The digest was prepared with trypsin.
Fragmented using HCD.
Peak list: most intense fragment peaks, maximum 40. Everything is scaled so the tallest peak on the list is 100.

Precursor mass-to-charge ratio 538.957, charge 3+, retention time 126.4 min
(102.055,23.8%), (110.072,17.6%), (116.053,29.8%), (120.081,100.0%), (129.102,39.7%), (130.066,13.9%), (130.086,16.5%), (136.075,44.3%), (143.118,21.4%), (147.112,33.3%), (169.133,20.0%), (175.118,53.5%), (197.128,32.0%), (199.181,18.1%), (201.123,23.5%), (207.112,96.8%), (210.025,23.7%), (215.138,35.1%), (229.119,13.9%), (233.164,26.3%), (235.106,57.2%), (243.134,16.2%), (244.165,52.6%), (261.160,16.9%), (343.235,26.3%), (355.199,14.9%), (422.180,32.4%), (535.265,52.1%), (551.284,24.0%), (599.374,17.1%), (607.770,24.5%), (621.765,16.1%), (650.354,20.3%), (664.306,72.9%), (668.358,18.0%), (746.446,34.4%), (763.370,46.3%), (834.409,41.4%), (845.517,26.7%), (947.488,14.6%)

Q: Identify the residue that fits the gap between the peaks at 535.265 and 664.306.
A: That is a gap of 129.041, so it matches glutamate (E) (residue mass 129.043).

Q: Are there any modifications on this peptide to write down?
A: Yes. Reportable: carbamidomethylation on C13.

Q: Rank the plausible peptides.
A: ELTGPAVLAVELC(cam)SR
Probability: 99%

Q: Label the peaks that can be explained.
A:
664.306: y5
175.118: y1
535.265: y4
763.370: y6
834.409: y7
215.138: a2
422.180: y3
551.284: b6-H2O
102.055: a1
650.354: b7-H2O
668.358: b7
243.134: b2
947.488: y8

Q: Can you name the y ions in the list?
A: y1, y3, y4, y5, y6, y7 and y8.

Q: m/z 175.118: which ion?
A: m/z 175.118 is y1: the last residue (R), charge 1+.